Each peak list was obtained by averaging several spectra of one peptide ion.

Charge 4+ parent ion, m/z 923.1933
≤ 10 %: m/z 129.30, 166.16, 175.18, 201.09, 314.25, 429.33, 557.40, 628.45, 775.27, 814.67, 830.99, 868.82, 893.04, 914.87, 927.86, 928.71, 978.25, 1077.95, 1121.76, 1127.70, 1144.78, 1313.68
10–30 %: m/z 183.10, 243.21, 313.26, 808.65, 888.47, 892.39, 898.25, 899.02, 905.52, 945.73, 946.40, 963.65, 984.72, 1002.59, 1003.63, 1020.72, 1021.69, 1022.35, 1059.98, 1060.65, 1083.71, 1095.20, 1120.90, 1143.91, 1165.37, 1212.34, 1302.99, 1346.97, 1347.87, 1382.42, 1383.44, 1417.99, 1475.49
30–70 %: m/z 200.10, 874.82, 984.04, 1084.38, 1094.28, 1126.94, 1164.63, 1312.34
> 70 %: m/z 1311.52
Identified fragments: y(1) (175.18); y(6) (888.47); y(10) (1313.68); y(13)²⁺ (814.67); y(16)²⁺ (927.86); y(17)²⁺ (963.65); y(18)²⁺ (1020.72); y(19)²⁺ (1094.28); y(20)²⁺ (1143.91); y(21)²⁺ (1212.34); y(21)³⁺ (808.65); y(23)²⁺ (1311.52); y(23)³⁺ (874.82); y(24)²⁺ (1346.97); y(24)³⁺ (898.25); y(25)²⁺ (1382.42); y(26)²⁺ (1417.99); y(27)²⁺ (1475.49); y(27)³⁺ (984.04); y(28)³⁺ (1021.69); y(29)³⁺ (1059.98); y(30)³⁺ (1083.71); y(32)³⁺ (1164.63); b(2) (200.10); b(3) (313.26); b(6) (628.45); y(8)-H2O (1084.38); b(2)-NH3 (183.10); y(15)²⁺ or y(24)-H2O³⁺ (892.39); y(26)³⁺ or b(19)-NH3²⁺ (945.73); b(32)³⁺ or y(31)³⁺ (1126.94)
Candidate: AQLEADIDAAAPTHVFNAAGVTGRPNVDWC(+57.02)ETHR [confident, 99%]
Mods: carbamidomethylation on C30 | Chemical formula: C158H241N49O52S | Theoretical neutral mass: 3688.7441 Da | Bonds covered: 20 of 33 | Residues whose order the peaks leave open: A1-Q2, P12-T13, A19-V21, T22-R24, P25-D28, W29-H33

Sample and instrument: Species of origin: Zea mays. Fragmentation by HCD. Fragments were measured at unit resolution, so match them within 0.5 m/z.